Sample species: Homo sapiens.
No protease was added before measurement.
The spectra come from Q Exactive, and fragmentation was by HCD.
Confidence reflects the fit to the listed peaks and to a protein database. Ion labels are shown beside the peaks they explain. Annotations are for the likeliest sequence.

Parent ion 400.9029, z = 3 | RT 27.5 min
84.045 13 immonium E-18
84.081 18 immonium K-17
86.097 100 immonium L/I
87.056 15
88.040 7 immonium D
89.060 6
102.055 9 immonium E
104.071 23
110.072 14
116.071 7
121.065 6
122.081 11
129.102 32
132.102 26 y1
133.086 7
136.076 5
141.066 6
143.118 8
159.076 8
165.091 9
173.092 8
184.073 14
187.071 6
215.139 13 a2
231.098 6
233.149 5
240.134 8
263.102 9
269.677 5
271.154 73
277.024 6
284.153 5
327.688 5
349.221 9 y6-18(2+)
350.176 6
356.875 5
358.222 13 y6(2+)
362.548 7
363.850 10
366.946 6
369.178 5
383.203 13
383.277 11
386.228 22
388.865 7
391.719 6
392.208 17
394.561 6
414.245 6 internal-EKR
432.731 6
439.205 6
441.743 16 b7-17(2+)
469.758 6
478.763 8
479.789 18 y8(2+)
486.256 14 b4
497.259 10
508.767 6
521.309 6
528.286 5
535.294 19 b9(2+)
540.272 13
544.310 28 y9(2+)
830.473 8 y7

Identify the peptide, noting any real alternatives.
LEKDEKRAVL (0.98)

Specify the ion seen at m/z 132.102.
The ion observed at m/z 132.102 is y1. It represents the last residue (L), charge 1+.